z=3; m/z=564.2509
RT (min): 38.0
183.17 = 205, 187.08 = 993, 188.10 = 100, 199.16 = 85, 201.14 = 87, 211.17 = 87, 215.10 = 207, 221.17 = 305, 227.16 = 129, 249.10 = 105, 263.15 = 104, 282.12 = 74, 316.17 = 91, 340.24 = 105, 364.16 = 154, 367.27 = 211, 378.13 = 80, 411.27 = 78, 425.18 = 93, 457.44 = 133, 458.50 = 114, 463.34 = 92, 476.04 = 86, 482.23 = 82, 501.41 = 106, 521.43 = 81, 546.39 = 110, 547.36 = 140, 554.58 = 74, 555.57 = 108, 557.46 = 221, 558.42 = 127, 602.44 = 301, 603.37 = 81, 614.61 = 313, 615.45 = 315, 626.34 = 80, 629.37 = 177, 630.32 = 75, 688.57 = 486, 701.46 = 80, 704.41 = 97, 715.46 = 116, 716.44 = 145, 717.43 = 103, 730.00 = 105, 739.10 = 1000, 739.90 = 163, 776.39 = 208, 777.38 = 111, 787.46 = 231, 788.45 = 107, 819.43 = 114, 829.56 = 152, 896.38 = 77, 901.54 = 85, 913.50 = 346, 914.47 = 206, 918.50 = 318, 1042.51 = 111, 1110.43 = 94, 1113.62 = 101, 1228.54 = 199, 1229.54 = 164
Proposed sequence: DVTFDAEHFFDGYK (secure)
Mods: none
Calculated monoisotopic mass: 1689.7311 Da
Precursor error: -0.1 ppm
Share of listed intensity explained: 52%
Neutral mass: 1689.731 Da
Residues whose order the peaks leave open: D1-V2, G12-K14
Explained peaks:
183.17 = 205 <?>, 187.08 = 993 <a2>, 188.10 = 100 <?>, 199.16 = 85 <?>, 201.14 = 87 <?>, 211.17 = 87 <?>, 215.10 = 207 <b2>, 221.17 = 305 <?>, 227.16 = 129 <?>, 249.10 = 105 <?>, 263.15 = 104 <?>, 282.12 = 74 <?>, 316.17 = 91 <b3>, 340.24 = 105 <?>, 364.16 = 154 <?>, 367.27 = 211 <y3>, 378.13 = 80 <?>, 411.27 = 78 <?>, 425.18 = 93 <?>, 457.44 = 133 <y7++>, 458.50 = 114 <?>, 463.34 = 92 <b4>, 476.04 = 86 <?>, 482.23 = 82 <y4>, 501.41 = 106 <?>, 521.43 = 81 <?>, 546.39 = 110 <?>, 547.36 = 140 <?>, 554.58 = 74 <?>, 555.57 = 108 <?>, 557.46 = 221 <y9++>, 558.42 = 127 <?>, 602.44 = 301 <?>, 603.37 = 81 <?>, 614.61 = 313 <y10++>, 615.45 = 315 <?>, 626.34 = 80 <?>, 629.37 = 177 <y5>, 630.32 = 75 <y5 isotope>, 688.57 = 486 <y11++>, 701.46 = 80 <?>, 704.41 = 97 <?>, 715.46 = 116 <?>, 716.44 = 145 <?>, 717.43 = 103 <?>, 730.00 = 105 <y12-H2O++>, 739.10 = 1000 <y12++>, 739.90 = 163 <?>, 776.39 = 208 <y6>, 777.38 = 111 <y6 isotope>, 787.46 = 231 <?>, 788.45 = 107 <?>, 819.43 = 114 <?>, 829.56 = 152 <?>, 896.38 = 77 <y7-NH3>, 901.54 = 85 <?>, 913.50 = 346 <y7>, 914.47 = 206 <y7 isotope>, 918.50 = 318 <?>, 1042.51 = 111 <y8>, 1110.43 = 94 <?>, 1113.62 = 101 <y9>, 1228.54 = 199 <y10>, 1229.54 = 164 <y10 isotope>

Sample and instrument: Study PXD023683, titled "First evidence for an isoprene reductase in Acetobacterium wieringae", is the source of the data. Sample details: organism: enrichment culture (Acetobacterium wieringae and Comamonas sp.); material: cells; medium: H2/bicarbonate minimal medium; treatment: isoprene; time: 10 days. The peptides come from proteins digested with trypsin. Fragmentation was carried out by HCD, with Orbitrap Fusion Lumos as the instrument. Fragment m/z values are accurate only to about 0.5.